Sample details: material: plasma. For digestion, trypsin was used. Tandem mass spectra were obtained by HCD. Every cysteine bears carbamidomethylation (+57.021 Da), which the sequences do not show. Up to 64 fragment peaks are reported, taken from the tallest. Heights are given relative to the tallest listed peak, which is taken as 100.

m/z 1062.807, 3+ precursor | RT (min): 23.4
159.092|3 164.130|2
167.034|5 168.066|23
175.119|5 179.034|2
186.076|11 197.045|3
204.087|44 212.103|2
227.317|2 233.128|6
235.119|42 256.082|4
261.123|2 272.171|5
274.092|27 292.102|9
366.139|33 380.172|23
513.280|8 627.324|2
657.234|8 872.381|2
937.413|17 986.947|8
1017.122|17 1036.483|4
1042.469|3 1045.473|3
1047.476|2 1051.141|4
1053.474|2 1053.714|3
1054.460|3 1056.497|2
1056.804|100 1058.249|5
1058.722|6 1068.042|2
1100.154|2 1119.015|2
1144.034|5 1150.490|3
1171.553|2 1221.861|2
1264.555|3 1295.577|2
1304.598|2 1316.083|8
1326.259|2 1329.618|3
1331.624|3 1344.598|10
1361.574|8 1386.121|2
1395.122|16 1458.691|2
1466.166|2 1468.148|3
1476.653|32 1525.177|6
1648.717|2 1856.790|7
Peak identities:
  175.119 y1 +R
  1361.574 y12
  937.413 y16++
  986.947 y17++ +V
  1036.483 y18++ +V
  1144.034 y20++ +SQ
  1316.083 y23++ +PSC
  1344.598 y24++ +G
  1395.122 y25++ +T
  1476.653 y26++ +Y
  1525.177 y27++ +P
  1017.122 y27+++
  235.119 b2 +HP
  1856.790 y16-NH3
  1386.121 y25-H2O++
  1468.148 y26-NH3++
  380.172 b3-H2O
  1295.577 b12-H2O
  1056.804 parent-H2O+++
  212.103 int(PN)
  233.128 int(PY-CO)
  261.123 int(PY)
Candidate: HPYTGPSCSQVVPVCRPNPCQNGATCSR
Reliability: 0.90
Other contenders: none found
Elemental formula: C129H204N44O43S4
Share of listed intensity explained: 55%
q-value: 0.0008
Precursor neutral mass: 3185.399 Da
Order not shown by the fragments: P6-C8, S9-Q10, P13-R16, P17-S27